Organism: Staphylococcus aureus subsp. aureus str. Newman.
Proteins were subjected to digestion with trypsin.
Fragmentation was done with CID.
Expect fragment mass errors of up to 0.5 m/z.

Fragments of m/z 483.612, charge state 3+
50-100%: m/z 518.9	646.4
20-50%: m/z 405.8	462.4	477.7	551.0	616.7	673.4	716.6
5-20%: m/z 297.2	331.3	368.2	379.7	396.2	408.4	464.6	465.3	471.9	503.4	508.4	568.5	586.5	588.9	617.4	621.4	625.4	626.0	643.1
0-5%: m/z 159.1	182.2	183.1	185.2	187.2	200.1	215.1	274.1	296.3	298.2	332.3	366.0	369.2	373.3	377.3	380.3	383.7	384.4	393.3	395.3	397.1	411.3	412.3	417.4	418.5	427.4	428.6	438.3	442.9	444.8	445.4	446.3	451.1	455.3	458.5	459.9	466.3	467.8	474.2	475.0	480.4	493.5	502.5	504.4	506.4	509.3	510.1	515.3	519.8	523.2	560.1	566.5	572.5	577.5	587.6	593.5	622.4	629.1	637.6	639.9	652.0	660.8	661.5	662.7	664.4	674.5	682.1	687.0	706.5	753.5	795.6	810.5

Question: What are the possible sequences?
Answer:
1. QANVILHGIGDALK: 99%

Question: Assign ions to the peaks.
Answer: 297.2 [b3-NH3]; 331.3 [y3]; 379.7 [b7-H2O++ or y11+++]; 395.3 [b4-H2O]; 396.2 [b4-NH3]; 397.1 [b4-NH3 13C]; 405.8 [y8++]; 462.4 [y9++]; 477.7 [prec-H2O+++]; 503.4 [y5]; 504.4 [y5 13C]; 508.4 [b5-H2O]; 518.9 [y10++]; 551.0 [b11-H2O++]; 568.5 [y11++]; 586.5 [b12-H2O++]; 621.4 [b6-H2O]; 625.4 [y12++]; 643.1 [b13-H2O++]; 673.4 [y7]; 674.5 [y7 13C]; 810.5 [y8]

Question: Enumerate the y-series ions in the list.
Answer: y3, y5, y7, y8, y9, y10, y11 and y12.

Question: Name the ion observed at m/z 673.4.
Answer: The peak at m/z 673.4 is y7: the last 7 residues (GIGDALK), charge 1+.

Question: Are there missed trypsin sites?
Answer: None were missed.

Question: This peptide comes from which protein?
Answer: Glycolytic operon regulator (gapR, A0A0H3K7L1), residues 231 to 244.